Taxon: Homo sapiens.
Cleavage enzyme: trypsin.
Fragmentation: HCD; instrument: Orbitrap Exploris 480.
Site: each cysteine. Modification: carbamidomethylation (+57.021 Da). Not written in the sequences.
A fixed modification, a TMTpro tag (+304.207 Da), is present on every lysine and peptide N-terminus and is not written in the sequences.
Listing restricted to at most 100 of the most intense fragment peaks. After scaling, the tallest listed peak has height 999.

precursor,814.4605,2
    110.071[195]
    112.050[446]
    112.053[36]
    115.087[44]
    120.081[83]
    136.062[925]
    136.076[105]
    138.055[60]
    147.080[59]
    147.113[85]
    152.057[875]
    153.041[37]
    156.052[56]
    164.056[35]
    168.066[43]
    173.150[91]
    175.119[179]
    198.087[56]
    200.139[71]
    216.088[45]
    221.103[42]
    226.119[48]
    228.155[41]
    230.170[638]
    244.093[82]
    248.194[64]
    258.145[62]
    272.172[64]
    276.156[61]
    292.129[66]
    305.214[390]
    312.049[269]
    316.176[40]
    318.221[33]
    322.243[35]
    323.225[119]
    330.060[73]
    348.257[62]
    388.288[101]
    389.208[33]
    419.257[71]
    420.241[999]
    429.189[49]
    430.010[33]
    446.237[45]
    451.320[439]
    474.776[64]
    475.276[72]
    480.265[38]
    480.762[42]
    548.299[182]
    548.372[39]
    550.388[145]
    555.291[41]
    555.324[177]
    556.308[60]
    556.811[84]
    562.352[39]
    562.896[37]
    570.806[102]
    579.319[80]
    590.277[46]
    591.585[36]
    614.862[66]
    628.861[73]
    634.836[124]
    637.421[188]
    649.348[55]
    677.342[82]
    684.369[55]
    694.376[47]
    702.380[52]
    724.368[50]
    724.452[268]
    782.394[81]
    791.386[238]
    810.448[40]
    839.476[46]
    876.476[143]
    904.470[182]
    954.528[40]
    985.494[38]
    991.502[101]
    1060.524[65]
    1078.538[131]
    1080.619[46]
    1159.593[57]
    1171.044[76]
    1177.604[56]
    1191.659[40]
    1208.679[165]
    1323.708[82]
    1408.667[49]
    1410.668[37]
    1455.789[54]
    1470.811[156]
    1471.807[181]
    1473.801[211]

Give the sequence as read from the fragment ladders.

Neutral precursor mass: 1626.906 Da, from m/z 814.4605 at charge 2+.

y ladder, read from the C-terminal end, beginning with water plus a proton (19.018):
y1 451.320: +432.302 = K(+304.21)
y2 550.388: +99.068 = V
y3 637.421: +87.033 = S
y4 724.452: +87.031 = S
y ion 1080.619: +356.167 = a gap, not read here
y ion 1208.679: +128.060 = Q
Remaining mass between the last y ion and MH+: 419.23 = perhaps D, after taking off the terminal +304.21

In the b series, reading runs from the N-terminus and begins at a proton (1.007):
b1 420.241: +419.234 = perhaps D, after taking off the terminal +304.21
b2 548.299: +128.058 = Q
b3 677.342: +129.043 = E
b4 791.386: +114.044 = N
b5 904.470: +113.084 = L/I
b6 991.502: +87.032 = S
b7 1078.538: +87.036 = S
b8 1177.604: +99.066 = V
From the end of the b ladder to the whole peptide (MH+, less water): 432.30 = K(+304.21)

These steps get as far as (419.234 Da)QENLSSVK, leaving the gaps open. I and L are not distinguished.

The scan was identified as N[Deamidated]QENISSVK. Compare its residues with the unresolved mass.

- [TMTpro]-N[Deamidated]: calculated 419.234, observed 419.234
The peptide's calculated mass is 1626.907 Da.

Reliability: almost certain, 99%
Annotation:
y1	451.320
y2	550.388
y3	637.421
y4	724.452
y7	1080.619
y8	1208.679
b1	420.241
b2	548.299
b3	677.342
b4	791.386
b5	904.470
b6	991.502
b7	1078.538
b8	1177.604
y8-NH3	1191.659
b7-H2O	1060.524
b8-H2O	1159.593
a3	649.348
a5	876.476
cleaved tag	305.214